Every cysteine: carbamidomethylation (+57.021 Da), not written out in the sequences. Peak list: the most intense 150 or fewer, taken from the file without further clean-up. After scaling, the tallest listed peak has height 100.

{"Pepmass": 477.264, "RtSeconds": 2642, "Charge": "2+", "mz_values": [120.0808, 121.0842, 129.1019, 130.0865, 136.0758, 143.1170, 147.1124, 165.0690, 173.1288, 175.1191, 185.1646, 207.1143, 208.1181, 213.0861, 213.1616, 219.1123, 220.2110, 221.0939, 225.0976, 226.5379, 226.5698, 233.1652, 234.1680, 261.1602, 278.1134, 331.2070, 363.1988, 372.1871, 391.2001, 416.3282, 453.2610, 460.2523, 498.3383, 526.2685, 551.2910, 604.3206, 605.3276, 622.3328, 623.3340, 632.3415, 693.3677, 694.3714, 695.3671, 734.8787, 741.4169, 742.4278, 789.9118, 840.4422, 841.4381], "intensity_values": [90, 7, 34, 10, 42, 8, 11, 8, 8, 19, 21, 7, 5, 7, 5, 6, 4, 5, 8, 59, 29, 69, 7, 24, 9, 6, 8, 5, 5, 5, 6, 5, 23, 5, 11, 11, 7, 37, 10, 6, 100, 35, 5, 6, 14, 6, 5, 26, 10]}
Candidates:
1) LFAAQTFR | very strong, 99%
Modified residues: none | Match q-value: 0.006
Identified fragments: Imm-F at 120.0808, Imm-F isotope at 121.0842, y1 at 175.1191, internal FA at 219.1123, a2 at 233.1652, a2 isotope at 234.1680, b2 at 261.1602, internal AAQT at 372.1871, y4 at 551.2910, y5-H2O at 604.3206, y5-H2O isotope at 605.3276, y5 at 622.3328, y5 isotope at 623.3340, b6 at 632.3415, y6 at 693.3677, y6 isotope at 694.3714, y7 at 840.4422, y7 isotope at 841.4381

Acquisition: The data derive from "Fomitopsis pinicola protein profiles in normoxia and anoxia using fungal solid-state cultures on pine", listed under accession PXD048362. Organism of origin: Fomitopsis pinicola. Digestion was done with trypsin. Mass spectrometer: Orbitrap Exploris 480.